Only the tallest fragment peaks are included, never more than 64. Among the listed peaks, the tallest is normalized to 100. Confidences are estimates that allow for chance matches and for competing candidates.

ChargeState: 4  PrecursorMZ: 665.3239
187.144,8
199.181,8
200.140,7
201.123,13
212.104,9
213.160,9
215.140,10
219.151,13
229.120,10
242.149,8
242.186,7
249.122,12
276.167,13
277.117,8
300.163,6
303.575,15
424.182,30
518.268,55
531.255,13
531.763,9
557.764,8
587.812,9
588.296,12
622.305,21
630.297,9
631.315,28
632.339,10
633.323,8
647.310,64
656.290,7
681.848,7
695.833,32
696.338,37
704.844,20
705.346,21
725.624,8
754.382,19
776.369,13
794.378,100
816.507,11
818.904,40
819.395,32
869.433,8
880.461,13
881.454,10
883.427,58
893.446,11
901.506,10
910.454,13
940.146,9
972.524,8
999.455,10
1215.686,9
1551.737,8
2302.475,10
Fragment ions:
- y2 +TR, 276.167
- y4 +NQ, 518.268
- y5 +E, 647.310
- y6 +F, 794.378
- y7 +V, 893.446
- b2 +TL, 215.140
- b10++, 531.255
- b12++ +LS, 631.315
- b13++ +F, 704.844
- b14++ +V, 754.382
- b15++ +E, 818.904
- b16++ +E, 883.427
- b17+++ +V, 622.305
- y6-H2O, 776.369
- b13-H2O++, 695.833
- a2, 187.144
- int LS, 201.123
- int VE, 229.120
- int FE-CO, 249.122
- int FE, 277.117
- b13-H2O++ isotope, 696.338
- b13++ isotope, 705.346
Assignment: TLLHDTDAGHLSFVEEVFENQTR
Assignment confidence: firm
Runners-up: none
Formula: C116H176N32O40; Mass error: -2.1 ppm; Share of listed intensity explained: 63%; Backbone bonds with an ion: 11 of 22; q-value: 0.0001; Measured neutral mass: 2657.266 Da; Order not fixed by the main ion series: T1-L2, L3-H10, L11-S12, N20-Q21, T22-R23

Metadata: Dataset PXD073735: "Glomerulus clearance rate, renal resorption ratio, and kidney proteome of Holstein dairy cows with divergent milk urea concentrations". Sample source (organism): Bos taurus. Experimental condition: strain: German Holstein; material: kidney cortex and medulla; medium: total mixed ration, 15% crude protein. Protein digestion was performed with trypsin. The experiment used Q Exactive HF as its mass spectrometer.